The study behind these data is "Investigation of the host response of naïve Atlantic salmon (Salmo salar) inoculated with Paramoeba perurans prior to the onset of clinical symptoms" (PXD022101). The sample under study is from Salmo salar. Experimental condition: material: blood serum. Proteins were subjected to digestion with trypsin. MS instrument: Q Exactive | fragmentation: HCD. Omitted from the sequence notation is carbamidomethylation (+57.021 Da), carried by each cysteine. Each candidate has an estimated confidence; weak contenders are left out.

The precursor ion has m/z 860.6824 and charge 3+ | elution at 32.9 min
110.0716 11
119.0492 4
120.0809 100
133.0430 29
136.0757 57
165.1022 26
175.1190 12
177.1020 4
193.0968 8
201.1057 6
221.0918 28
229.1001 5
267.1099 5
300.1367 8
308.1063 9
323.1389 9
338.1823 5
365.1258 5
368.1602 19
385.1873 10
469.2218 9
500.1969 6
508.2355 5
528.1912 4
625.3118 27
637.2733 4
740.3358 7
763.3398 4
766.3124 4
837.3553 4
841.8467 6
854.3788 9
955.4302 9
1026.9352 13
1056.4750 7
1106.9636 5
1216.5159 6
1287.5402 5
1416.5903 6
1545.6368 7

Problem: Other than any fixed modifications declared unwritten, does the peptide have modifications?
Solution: No, there is none to report.

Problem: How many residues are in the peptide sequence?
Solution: Peptide length = 22 residues.

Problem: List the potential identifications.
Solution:
1. YGFCPMAAHEEACTTNDGVMYR [secure, 99%]

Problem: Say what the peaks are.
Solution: y1 (175.1190), y2 (338.1823), y3 (469.2218), y5 (625.3118), y6 (740.3358), y7 (854.3788), y8 (955.4302), y9 (1056.4750), y10 (1216.5159), y11 (1287.5402), y12 (1416.5903), y13 (1545.6368), y14++ (841.8467), y18++ (1026.9352), b2 (221.0918), b3 (368.1602), b4 (528.1912), y7-NH3 (837.3553), a2 (193.0968), a4 (500.1969), int PM-CO (201.1057), int PM (229.1001), int HE (267.1099), int PMA (300.1367), int FC (308.1063), int GFC (365.1258), int PMAAH (508.2355), int PMAAHE (637.2733), imm H (110.0716), imm F (120.0809), imm C(cam) (133.0430), imm Y (136.0757)